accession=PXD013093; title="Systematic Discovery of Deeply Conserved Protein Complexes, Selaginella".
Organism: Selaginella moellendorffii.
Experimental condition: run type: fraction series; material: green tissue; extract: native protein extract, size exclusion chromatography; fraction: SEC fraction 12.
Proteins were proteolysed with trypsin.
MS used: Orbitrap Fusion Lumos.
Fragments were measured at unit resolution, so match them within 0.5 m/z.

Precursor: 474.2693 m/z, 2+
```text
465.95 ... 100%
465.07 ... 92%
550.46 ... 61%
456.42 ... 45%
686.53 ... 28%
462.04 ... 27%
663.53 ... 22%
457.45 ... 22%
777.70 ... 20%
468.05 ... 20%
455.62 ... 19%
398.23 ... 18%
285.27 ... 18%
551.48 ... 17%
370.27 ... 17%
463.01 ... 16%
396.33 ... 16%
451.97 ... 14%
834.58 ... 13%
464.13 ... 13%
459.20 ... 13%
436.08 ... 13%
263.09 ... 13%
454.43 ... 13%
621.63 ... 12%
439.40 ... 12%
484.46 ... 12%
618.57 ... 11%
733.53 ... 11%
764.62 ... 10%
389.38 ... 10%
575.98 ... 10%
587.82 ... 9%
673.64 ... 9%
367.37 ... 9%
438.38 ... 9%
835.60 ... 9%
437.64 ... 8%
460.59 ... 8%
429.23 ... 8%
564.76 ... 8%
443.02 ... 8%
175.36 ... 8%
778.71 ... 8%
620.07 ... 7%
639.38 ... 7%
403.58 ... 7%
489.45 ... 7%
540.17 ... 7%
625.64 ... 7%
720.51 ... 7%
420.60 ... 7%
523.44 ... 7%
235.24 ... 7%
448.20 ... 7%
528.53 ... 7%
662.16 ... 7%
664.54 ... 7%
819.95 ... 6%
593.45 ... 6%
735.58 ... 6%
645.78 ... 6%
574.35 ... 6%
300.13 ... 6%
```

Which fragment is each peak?
y5 (550.46), y6 (663.53), y7²⁺ (389.38), y8 (834.58), b3 (285.27), b4 (398.23), b5-NH3 (528.53), parent-H2O²⁺ (465.07), y5 13C (551.48), y6 13C (664.54), y8 13C (835.60)

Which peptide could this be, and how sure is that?
LGNIFQGAK, probability 0.99

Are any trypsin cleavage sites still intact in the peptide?
Zero.

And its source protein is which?
J domain-containing protein (SELMODRAFT_84969, D8R3U7), residues 309 to 317; number of other genes with the same peptide: 1.

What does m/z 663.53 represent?
m/z 663.53 is assigned as y6, that is, the last 6 residues (IFQGAK), charge 1+.

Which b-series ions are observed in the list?
b3 and b4.